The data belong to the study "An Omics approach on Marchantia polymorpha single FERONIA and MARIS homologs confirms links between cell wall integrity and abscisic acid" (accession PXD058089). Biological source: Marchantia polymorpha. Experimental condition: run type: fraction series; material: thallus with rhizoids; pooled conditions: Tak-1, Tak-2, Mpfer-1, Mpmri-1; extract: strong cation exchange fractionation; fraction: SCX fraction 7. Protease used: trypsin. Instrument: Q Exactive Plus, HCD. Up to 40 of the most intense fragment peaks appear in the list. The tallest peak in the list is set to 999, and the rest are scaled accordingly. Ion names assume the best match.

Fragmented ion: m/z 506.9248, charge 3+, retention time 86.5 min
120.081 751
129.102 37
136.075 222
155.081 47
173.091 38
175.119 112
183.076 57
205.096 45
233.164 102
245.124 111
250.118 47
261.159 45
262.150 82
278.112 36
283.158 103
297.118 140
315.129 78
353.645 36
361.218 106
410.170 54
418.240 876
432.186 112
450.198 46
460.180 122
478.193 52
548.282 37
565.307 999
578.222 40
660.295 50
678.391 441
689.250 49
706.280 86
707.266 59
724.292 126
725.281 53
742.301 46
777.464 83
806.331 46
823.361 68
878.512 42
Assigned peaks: imm F 120.081, imm Y 136.075, a2 173.091, y1 175.119, b2-H2O 183.076, internal FG 205.096, internal LF-CO 233.164, y2-NH3 245.124, internal NY-CO 250.118, internal LF 261.159, y2 262.150, internal NY 278.112, y5^2 283.158, b3-H2O 297.118, b3 315.129, y3 361.218, y4 418.240, a4 450.198, b4-H2O 460.180, b4 478.193, y5-NH3 548.282, y5 565.307, y6 678.391, b6-H2O 724.292, b6-NH3 725.281, b6 742.301, y7 777.464, b7-H2O 823.361, y8 878.512
Candidates, best first:
1. EANYYTVLFGVSR (99%)
Elemental formula: C70H103N17O21; Precursor mass error: +0.7 ppm; Explained intensity: 89%; Backbone bonds with an ion: 10 of 12; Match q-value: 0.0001; Neutral mass: 1517.753 Da; Residues whose order the peaks leave open: E1-N3